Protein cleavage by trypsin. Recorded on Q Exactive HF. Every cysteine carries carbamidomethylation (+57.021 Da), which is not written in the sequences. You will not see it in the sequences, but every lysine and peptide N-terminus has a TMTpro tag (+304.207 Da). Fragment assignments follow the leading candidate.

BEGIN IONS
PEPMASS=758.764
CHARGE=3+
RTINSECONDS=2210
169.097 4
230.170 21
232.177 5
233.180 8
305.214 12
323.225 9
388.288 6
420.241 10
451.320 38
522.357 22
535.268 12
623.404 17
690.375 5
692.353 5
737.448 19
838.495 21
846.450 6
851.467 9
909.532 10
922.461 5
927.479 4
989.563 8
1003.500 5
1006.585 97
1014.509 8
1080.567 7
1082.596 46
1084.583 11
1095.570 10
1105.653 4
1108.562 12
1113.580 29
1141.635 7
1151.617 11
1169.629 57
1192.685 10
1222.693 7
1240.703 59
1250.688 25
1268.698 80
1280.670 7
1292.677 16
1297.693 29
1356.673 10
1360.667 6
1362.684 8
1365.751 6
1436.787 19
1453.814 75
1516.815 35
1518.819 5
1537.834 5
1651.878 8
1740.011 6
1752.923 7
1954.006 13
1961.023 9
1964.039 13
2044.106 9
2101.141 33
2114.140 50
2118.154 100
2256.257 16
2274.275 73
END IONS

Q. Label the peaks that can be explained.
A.
1006.585: y(7)
1268.698: b(6)
2274.275: parent
1240.703: a(6)
1169.629: b(5)
1082.596: b(4)
451.320: y(1)
1250.688: b(6)-H2O
522.357: y(2)
838.495: y(5)
737.448: y(4)
1436.787: b(8)
623.404: y(3)
305.214: whole tag
535.268: b(2)
1151.617: b(5)-H2O
909.532: y(6)
420.241: b(1)
1192.685: y(9)
989.563: y(7)-NH3
1651.878: b(10)
1141.635: a(5)
1752.923: b(11)
1365.751: b(7)
1740.011: y(11)
1537.834: b(9)
169.097: int PA
1105.653: y(8)

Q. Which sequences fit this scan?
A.
- DDKDSVPATNTAK (prob. 99%)

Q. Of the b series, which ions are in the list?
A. b1, b2, b4, b5, b6, b7, b8, b9, b10 and b11.

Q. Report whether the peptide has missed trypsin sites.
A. 1 altogether: after K3.

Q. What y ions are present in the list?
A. y1, y2, y3, y4, y5, y6, y7, y8, y9 and y11.